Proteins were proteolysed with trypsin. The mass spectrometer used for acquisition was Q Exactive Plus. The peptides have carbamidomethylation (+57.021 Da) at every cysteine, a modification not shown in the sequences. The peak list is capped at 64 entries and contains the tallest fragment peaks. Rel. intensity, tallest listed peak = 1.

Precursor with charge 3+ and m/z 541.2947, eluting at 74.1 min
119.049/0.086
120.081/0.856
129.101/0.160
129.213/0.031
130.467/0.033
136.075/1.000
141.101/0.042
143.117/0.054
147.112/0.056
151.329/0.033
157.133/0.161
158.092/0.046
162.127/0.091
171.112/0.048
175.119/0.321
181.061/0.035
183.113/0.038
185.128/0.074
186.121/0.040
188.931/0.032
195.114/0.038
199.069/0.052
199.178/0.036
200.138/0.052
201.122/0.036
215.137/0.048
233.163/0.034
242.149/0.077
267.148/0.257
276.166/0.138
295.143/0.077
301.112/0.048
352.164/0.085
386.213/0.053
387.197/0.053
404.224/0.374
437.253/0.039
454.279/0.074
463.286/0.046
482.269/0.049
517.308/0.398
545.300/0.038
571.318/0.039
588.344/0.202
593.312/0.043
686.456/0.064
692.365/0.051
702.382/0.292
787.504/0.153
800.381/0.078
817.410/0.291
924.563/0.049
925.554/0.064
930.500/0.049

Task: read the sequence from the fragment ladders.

For the precursor at m/z 541.2947 in charge state 3+, the neutral mass is 1620.862 Da.

From a start of water plus a proton (19.018), the y ions read from the C-terminal end:
y1 175.119: +156.101 = R
y2 276.166: +101.047 = T
y3 404.224: +128.058 = Q
y4 517.308: +113.084 = L/I
y5 588.344: +71.036 = A
y6 702.382: +114.038 = N
y7 817.410: +115.028 = D
y8 930.500: +113.090 = L/I
From: last y ion; to: whole peptide (MH+); difference: 691.37 = an unread stretch

Stepping through the b ions from the N-terminus, beginning from a proton (1.007):
b2 295.143: +294.136 = a gap consistent with F + F
b3 352.164: +57.021 = G
b5 593.312: +241.148 = maybe L/I + Q; order not shown

From b 593.312, y 930.500 and the neutral mass: 99.06 = V

From these steps alone: (294.136 Da)G(241.148 Da)VLDNALQTR. Read L as L or I.

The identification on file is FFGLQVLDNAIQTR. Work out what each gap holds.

- FF: calculated 294.137, observed 294.136
- LQ: calculated 241.143, observed 241.148
Peptide mass: 1620.862 Da (calculated).

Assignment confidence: 99%
Ion assignments:
175.119 → y1 +R
276.166 → y2 +T
404.224 → y3 +Q
517.308 → y4 +I
588.344 → y5 +A
702.382 → y6 +N
817.410 → y7 +D
930.500 → y8 +L
295.143 → b2 +FF
352.164 → b3 +G
593.312 → b5 +LQ
158.092 → y1-NH3
386.213 → y3-H2O
387.197 → y3-NH3
571.318 → y5-NH3
800.381 → y7-NH3
267.148 → a2
143.117 → internal GL-CO
157.133 → internal AI-CO
171.112 → internal GL
185.128 → internal AI
242.149 → internal LQ
301.112 → internal DNA
120.081 → immonium F